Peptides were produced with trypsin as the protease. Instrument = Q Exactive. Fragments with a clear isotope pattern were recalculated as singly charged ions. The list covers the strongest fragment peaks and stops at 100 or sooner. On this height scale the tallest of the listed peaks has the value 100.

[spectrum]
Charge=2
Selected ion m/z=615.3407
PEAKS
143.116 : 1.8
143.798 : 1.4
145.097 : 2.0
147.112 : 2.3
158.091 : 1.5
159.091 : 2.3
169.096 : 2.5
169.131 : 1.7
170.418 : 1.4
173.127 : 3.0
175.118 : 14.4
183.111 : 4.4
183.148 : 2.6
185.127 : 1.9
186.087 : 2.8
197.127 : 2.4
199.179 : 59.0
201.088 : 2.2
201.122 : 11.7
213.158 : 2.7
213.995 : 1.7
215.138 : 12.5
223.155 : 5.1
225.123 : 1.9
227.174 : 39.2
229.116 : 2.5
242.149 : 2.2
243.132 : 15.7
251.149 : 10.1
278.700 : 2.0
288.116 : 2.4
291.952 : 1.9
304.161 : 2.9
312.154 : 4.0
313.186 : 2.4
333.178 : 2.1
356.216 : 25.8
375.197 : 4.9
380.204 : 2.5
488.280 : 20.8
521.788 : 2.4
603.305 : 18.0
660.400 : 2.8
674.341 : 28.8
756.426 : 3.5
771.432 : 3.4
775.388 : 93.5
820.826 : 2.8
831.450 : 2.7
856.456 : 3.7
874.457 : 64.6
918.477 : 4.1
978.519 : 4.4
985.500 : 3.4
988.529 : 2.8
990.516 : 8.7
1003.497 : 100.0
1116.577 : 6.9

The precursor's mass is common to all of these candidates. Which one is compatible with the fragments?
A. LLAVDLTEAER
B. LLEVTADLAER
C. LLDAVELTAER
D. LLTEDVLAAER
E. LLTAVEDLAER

B, i.e. LLEVTADLAER. Series b and y, matched ions: 6 for A, 12 for B, 6 for C, 6 for D and 8 for E.

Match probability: 99%
Fragment matches: {"y(1)-NH3+": 158.09, "internal-VT-CO": 173.13, "y(1)+": 175.12, "internal-VT-H2O": 183.11, "internal-LA": 185.13, "a(2)+": 199.18, "internal-AE": 201.09, "internal-VT": 201.12, "internal-LE-CO": 215.14, "internal-LE-H2O": 225.12, "b(2)+": 227.17, "internal-EV": 229.12, "internal-LE": 243.13, "internal-TAD": 288.12, "y(2)+": 304.16, "b(3)+": 356.22, "y(3)+": 375.20, "y(4)+": 488.28, "y(5)+": 603.31, "y(6)+": 674.34, "y(7)+": 775.39, "y(8)+": 874.46, "y(9)+": 1003.50, "y(10)+": 1116.58}